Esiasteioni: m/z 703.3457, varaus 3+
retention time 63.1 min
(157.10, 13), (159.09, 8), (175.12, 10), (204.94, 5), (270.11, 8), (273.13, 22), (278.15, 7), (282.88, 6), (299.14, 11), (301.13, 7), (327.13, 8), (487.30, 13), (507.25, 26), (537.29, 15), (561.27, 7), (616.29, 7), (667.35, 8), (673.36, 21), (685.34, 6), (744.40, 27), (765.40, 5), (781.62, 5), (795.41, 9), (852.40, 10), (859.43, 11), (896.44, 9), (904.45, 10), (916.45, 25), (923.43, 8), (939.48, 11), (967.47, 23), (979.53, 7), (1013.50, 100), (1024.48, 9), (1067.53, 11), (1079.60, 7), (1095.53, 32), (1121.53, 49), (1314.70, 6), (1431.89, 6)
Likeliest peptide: NWLRDPNAQPGDAGEQAIR
Conf.: almost certain
Molecular formula: C89H138N30O30; Calculated mass: 2107.0195 Da; Mass error: -2.0 ppm; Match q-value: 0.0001; From protein: Vinculin (VCL, A0A671YIS2); Position in protein: 282-300; Species: Sparus aurata; Order not shown by the fragments: N1-W2, L3-D5, P6-N7, G14-E15, Q16-I18
Identified fragments: y1 at 175.12, y4 at 487.30, y6 at 673.36, y7 at 744.40, y8 at 859.43, y9 at 916.45, y10 at 1013.50, y10++ at 507.25, y17++ at 904.45, b2 at 301.13, b5 at 685.34, b7 at 896.44, b8 at 967.47, b9 at 1095.53, a2 at 273.13, a8 at 939.48, a9 at 1067.53, internal PGD at 270.11, W immonium at 159.09

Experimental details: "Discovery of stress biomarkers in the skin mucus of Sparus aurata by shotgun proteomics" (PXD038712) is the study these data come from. Source organism: Sparus aurata. Sample details: material: skin mucus; treatment: hypoxia. enzyme=trypsin. The instrument used was Q Exactive.